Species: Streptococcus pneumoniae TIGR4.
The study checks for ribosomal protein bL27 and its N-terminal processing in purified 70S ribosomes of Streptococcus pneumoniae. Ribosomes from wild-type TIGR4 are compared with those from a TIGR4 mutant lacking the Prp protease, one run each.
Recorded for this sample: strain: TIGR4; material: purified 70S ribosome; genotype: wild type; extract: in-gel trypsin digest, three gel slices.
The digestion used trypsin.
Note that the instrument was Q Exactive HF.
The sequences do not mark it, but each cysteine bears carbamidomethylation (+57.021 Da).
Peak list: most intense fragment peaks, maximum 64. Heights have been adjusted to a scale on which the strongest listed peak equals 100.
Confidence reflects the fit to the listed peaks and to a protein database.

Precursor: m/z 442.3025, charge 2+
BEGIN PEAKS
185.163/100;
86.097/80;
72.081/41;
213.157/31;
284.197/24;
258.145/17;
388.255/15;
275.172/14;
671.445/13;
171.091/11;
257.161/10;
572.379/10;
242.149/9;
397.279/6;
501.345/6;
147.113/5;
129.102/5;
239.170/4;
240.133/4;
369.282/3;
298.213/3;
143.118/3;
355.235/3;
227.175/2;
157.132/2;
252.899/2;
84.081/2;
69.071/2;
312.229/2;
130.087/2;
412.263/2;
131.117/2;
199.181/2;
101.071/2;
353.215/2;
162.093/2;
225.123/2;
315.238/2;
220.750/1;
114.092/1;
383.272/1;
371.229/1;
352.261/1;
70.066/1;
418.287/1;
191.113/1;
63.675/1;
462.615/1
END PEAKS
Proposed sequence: VIVAILQK [low]; else VIVAIIQK [low]
Measured neutral mass: 882.590 Da
Ion assignments (top candidate):
72.081 imm V
84.081 imm K-NH3
86.097 imm L/I
101.071 imm Q
129.102 y1-H2O
130.087 y1-NH3
147.113 y1
185.163 a2
199.181 internal-IL-CO
213.157 b2
227.175 internal-IL
242.149 internal-LQ
257.161 y2-H2O
258.145 y2-NH3
275.172 y2
284.197 internal-IVA
298.213 internal-AIL
312.229 b3
355.235 internal-ILQ
371.229 y3-NH3
383.272 b4
388.255 y3
397.279 internal-IVAI
501.345 y4
572.379 y5
671.445 y6